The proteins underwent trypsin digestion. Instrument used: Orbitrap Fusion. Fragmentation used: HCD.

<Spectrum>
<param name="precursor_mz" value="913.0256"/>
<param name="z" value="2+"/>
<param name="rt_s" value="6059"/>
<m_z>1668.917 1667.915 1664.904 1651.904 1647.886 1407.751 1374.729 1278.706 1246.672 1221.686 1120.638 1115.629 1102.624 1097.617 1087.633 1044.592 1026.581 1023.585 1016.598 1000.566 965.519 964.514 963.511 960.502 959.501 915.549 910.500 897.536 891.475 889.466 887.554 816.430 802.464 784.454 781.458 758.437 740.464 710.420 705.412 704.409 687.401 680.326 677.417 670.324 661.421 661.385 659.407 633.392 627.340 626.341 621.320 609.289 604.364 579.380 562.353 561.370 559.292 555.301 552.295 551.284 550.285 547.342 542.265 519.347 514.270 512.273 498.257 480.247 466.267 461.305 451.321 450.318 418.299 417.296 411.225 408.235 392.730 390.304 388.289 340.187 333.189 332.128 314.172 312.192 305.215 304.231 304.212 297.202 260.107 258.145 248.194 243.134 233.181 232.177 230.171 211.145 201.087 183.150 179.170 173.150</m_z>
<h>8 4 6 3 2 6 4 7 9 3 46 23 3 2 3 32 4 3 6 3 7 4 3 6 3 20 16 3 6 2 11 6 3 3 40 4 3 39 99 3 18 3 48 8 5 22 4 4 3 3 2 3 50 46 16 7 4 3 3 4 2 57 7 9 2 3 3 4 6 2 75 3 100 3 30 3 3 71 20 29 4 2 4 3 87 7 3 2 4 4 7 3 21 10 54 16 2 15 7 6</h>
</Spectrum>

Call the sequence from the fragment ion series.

For the precursor at m/z 913.0256 in charge state 2+, the neutral mass is 1824.037 Da.

Stepping through the y ions from the C-terminus, beginning from water plus a proton (19.018):
y1 451.321: +432.303 = K(+304.21)
y2 579.380: +128.059 = Q
y3 710.420: +131.040 = M
y4 781.458: +71.038 = A
y5 910.500: +129.042 = E
y6 1023.585: +113.085 = L/I
y7 1120.638: +97.053 = P
y8 1221.686: +101.048 = T
y9 1278.706: +57.020 = G
y10 1407.751: +129.045 = E
Gap from the last y ion to MH+: 417.29 = L/I with the terminal +304.21

Take a proton (1.007) as the start and read the b series from the N-terminus:
b1 418.299: +417.292 = L/I with the terminal +304.21
b2 547.342: +129.043 = E
b3 604.364: +57.022 = G
b4 705.412: +101.048 = T
b5 802.464: +97.052 = P
b6 915.549: +113.085 = L/I
b7 1044.592: +129.043 = E
b8 1115.629: +71.037 = A
b9 1246.672: +131.043 = M
b10 1374.729: +128.057 = Q
End of the b ladder to MH+ - H2O: 432.30 = K(+304.21)

Spectrum assigned to [TMTpro]-IEGTPLEAMQK[TMTpro] (calc. 1824.031 Da). The steps do not tell L from I, so the letters chosen there are not shown by the ladders.

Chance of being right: 99%
What each peak is:
418.299 → b1
705.412 → b4
305.215 → tag ion
451.321 → y1
390.304 → a1
547.342 → b2
604.364 → b3
677.417 → a4
579.380 → y2
1120.638 → y7
781.458 → y4
710.420 → y3
1044.592 → b7
411.225 → internal-PLEA
340.187 → internal-PLE
1115.629 → b8
915.549 → b6
687.401 → b4-H2O
562.353 → y2-NH3
910.500 → y5
211.145 → internal-PL
183.150 → internal-PL-CO
887.554 → a6
519.347 → a2
1246.672 → b9
670.324 → internal-PLEAMQ
561.370 → y2-H2O
1278.706 → y9
542.265 → internal-PLEAM
1407.751 → y10
1016.598 → a7
314.172 → internal-LEA
1026.581 → b7-H2O
1374.729 → b10
260.107 → internal-MQ
1023.585 → y6
802.464 → b5
243.134 → internal-LE
1102.624 → y7-H2O
312.192 → internal-TPL
1221.686 → y8
784.454 → b5-H2O
897.536 → b6-H2O
1087.633 → a8
332.128 → internal-EAM
201.087 → internal-EA
1097.617 → b8-H2O